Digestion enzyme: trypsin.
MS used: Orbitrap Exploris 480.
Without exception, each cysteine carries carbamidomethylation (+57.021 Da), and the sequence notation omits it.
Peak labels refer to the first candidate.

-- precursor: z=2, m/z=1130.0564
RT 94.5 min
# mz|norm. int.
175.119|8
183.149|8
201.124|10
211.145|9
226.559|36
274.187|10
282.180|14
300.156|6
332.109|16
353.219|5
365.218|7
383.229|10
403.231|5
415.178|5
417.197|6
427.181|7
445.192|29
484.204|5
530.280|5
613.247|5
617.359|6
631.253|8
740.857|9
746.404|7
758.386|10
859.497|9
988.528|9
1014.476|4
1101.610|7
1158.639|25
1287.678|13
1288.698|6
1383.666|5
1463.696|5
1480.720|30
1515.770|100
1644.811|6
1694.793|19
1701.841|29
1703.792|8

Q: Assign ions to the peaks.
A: y1 at 175.119; b2 at 201.124; y2 at 274.187; int. IGE at 300.156; int. SED at 332.109; y3 at 403.231; a4 at 417.197; b4-H2O at 427.181; b4 at 445.192; y5 at 617.359; y6 at 746.404; y13++ at 758.386; y7 at 859.497; y8 at 988.528; y9 at 1101.610; y10 at 1158.639; y11 at 1287.678; y13 at 1515.770; y14 at 1644.811; y15 at 1701.841

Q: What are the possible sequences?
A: ISEDIGEPMEGLEIETLEVR
P(correct): 99%

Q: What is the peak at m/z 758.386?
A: mz=758.386; ion=y13++; description=the last 13 residues (PMEGLEIETLEVR), charge 2+

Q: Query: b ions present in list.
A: b2 and b4.

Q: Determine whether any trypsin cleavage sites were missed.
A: No missed sites.